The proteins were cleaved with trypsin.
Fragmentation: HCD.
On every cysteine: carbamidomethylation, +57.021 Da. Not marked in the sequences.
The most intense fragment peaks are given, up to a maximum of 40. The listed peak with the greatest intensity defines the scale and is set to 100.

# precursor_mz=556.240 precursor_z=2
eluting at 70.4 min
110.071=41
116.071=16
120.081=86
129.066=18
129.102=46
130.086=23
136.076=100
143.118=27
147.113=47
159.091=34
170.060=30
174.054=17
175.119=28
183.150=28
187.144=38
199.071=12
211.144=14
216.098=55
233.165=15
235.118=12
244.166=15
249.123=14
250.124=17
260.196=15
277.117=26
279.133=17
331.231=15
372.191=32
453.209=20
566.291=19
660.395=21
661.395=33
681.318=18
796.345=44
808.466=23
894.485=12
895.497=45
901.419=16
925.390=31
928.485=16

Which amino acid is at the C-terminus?
Residue: arginine (R).

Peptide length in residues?
Residues: 8.

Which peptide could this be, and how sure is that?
{"WEDDLYDR": "99%"}

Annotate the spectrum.
136.076 is immonium Y; 159.091 is immonium W; 175.119 is y1; 453.209 is y3; 566.291 is y4; 681.318 is y5; 796.345 is y6; 925.390 is y7